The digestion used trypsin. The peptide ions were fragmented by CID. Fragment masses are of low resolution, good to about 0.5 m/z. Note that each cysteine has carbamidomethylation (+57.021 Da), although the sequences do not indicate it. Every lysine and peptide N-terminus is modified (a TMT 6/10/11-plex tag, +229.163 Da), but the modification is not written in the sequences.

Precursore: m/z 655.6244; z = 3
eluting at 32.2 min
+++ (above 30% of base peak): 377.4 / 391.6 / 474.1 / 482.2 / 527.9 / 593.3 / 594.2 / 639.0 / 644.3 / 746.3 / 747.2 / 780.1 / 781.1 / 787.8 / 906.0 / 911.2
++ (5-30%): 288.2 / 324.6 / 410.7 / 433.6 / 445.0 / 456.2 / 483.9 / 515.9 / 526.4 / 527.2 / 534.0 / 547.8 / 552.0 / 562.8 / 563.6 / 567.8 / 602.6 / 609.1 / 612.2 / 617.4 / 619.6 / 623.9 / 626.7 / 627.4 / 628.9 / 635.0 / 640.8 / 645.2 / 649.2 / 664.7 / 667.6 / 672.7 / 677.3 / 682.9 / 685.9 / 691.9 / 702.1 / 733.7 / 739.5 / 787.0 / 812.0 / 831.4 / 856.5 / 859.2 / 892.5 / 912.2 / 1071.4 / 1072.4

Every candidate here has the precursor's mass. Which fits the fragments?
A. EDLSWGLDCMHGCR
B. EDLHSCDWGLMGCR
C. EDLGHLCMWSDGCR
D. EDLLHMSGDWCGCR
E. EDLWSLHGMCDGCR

C = EDLGHLCMWSDGCR. Matches (b and y ions) = 4 for A, 3 for B, 14 for C, 5 for D and 4 for E.

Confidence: secure
Annotated peaks: {"391.6": "b5^2", "456.2": "y7^2 or b2-H2O", "474.1": "b2", "527.9": "b7^2", "593.3": "b8^2", "594.2": "y5", "644.3": "b4", "645.2": "b4 iso1", "677.3": "b9-H2O^2", "746.3": "y12^2", "780.1": "y6", "787.8": "b11^2", "911.2": "y7", "912.2": "y7 iso1", "1071.4": "y8", "1072.4": "y8 iso1"}